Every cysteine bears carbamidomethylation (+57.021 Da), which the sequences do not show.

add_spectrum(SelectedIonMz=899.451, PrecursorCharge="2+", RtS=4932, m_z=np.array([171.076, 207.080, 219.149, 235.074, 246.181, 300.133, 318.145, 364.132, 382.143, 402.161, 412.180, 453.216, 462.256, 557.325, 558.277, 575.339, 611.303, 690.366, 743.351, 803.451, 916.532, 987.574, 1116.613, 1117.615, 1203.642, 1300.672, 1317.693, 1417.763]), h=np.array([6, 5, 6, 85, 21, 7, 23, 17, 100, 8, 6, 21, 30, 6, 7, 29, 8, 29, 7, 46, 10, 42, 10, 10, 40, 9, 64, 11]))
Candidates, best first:
1) M(ox)SFVNSEAILDITDVK	0.99
Formula: C78H128N18O28S
Monoisotopic mass: 1796.8866 Da
Explained intensity: 89%
Cleavages seen: 12 of 15
Protein's organism: Mus musculus
Observed mass: 1796.887 Da
Order not fixed by the main ion series: M1-S2, T13-D14, V15-K16
Annotation: y2+ 246.181; y4+ 462.256; y5+ 575.339; y6+ 690.366; y7+ 803.451; y8+ 916.532; y9+ 987.574; y10+ 1116.613; y11+ 1203.642; y12+ 1317.693; b2+ 235.074; b3+ 382.143; y5-H2O+ 557.325; y12-NH3+ 1300.672; b2-CH4SO+ 171.076; b3-CH4SO+ 318.145; b3-H2O+ 364.132; a2+ 207.080; internal-NSEA 402.161; y10+ 13C 1117.615

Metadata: Derived from Mus musculus. Sample conditions: material: soleus muscle fiber sarcoplasm, laser-microdissected; extract: tryptic digest. Cleavage enzyme: trypsin. Measured on Q Exactive.